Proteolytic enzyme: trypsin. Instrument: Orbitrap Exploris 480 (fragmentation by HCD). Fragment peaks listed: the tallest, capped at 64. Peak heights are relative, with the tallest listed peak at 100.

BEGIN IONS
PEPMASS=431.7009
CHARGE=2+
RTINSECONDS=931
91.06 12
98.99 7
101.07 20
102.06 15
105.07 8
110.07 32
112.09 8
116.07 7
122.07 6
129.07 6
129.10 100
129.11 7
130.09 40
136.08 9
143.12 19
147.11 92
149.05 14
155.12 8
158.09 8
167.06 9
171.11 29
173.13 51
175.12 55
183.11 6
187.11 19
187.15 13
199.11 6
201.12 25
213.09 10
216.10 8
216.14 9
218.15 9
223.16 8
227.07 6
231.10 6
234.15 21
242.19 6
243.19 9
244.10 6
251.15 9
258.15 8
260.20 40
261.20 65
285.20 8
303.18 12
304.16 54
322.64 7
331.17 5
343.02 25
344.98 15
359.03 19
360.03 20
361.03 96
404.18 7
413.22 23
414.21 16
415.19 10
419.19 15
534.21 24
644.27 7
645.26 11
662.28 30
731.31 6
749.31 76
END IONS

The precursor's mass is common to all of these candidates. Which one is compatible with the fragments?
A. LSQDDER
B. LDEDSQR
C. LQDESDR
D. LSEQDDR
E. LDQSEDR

The answer is A, LSQDDER. The counts of b and y ions that match are 7 for A, 3 for B, 2 for C, 4 for D and 3 for E.

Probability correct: 0.99
Fragment assignments: 175.12 y1 | 304.16 y2 | 419.19 y3 | 534.21 y4 | 662.28 y5 | 749.31 y6 | 201.12 b2 | 158.09 y1-NH3 | 644.27 y5-H2O | 645.26 y5-NH3 | 322.64 y5-H2O 2+ | 731.31 y6-H2O | 183.11 b2-H2O | 173.13 a2 | 101.07 imm Q | 102.06 imm E | 112.09 imm R-NH3 | 129.11 imm R